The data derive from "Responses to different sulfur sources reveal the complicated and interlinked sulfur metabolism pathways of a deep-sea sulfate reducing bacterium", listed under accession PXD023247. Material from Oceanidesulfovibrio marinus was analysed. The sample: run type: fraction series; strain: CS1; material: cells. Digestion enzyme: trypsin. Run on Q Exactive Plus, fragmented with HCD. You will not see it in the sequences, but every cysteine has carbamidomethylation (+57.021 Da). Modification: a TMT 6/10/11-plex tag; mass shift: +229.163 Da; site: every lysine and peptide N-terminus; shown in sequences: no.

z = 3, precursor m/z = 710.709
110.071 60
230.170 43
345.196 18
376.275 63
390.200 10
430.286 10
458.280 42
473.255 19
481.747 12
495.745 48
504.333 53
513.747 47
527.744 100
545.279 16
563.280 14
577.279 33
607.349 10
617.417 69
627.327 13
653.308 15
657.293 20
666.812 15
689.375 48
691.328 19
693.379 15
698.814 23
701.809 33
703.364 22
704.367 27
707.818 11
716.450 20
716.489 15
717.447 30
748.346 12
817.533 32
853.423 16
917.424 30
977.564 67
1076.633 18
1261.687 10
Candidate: QDM(+15.99)APEHVCTVLQK (98%)
Modifications: oxidation on M3
Calculated mass: 2129.1015 Da
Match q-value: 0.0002
Assignments: 376.275 is y1 +K | 504.333 is y2 +Q | 617.417 is y3 +L | 716.489 is y4 +V | 817.533 is y5 +T | 977.564 is y6 +C | 1076.633 is y7 +V | 607.349 is y8^2 +H | 473.255 is b2 +QD | 691.328 is b4 +M(+15.99)A | 917.424 is b6 +PE | 527.744 is b7^2 +H | 577.279 is b8^2 +V | 657.293 is b9^2 +C | 707.818 is b10^2 +T | 627.327 is b4-CH4SO | 853.423 is b6-CH4SO | 698.814 is b10-H2O^2 | 748.346 is b11-H2O^2 | 689.375 is prec-CH4SO^3 | 110.071 is imm. H | 230.170 is intact tag